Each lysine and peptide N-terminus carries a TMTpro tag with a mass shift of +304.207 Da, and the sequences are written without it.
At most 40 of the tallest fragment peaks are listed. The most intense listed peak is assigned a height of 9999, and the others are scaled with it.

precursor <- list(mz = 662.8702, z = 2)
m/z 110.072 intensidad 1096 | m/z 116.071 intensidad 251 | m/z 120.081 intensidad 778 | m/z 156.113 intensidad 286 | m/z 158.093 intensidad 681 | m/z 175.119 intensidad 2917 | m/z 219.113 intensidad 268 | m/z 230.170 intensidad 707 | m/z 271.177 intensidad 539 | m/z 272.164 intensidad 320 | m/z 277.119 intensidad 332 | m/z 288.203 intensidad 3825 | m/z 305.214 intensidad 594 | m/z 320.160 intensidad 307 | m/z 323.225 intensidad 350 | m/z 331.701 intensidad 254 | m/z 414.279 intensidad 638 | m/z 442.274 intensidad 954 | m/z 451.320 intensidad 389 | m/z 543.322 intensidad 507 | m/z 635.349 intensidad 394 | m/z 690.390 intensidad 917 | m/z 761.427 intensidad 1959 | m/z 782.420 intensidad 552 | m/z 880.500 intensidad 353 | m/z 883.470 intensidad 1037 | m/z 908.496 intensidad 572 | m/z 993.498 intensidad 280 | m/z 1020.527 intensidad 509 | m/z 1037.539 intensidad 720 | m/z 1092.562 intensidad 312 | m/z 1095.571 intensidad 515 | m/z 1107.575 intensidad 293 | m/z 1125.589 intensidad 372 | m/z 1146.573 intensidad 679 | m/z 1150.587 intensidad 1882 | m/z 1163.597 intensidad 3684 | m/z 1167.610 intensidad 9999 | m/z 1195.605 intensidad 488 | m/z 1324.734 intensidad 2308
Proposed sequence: HTFAFELR (99%)
PTMs: only the fixed ones; Elemental formula: C56[13C]7H94N14[15N]2O15; Precursor mass error: -0.1 ppm; Backbone bonds with an ion: 7 of 7; Protein: Mast cell carboxypeptidase A (CPA3, P15088); Position in protein: 373-380; Organism: Homo sapiens; Precursor neutral mass: 1323.726 Da; Stretches of unproven order: none
Identified fragments: 288.20 is y2, 175.12 is y1, 1324.73 is prec, 761.43 is b4, 110.07 is imm H, 883.47 is y7, 442.27 is b1, 690.39 is b3, 120.08 is imm F, 1037.54 is b6, 158.09 is y1-NH3, 414.28 is a1, 305.21 is tag ion, 908.50 is b5, 782.42 is y6, 271.18 is y2-NH3, 543.32 is b2, 635.35 is y5, 880.50 is a5, 277.12 is int(FE), 320.16 is int(TFA), 219.11 is int(FA)

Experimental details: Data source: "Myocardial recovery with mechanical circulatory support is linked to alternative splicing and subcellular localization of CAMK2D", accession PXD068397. Sample origin: Homo sapiens. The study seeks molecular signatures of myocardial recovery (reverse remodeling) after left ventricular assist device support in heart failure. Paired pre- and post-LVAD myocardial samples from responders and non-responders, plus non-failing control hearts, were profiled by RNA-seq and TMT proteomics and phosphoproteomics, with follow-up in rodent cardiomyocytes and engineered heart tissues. Proteins were cut into peptides with trypsin. Note that the instrument was Q Exactive HF-X. Charge deconvolution was applied to those fragments whose charge was readable.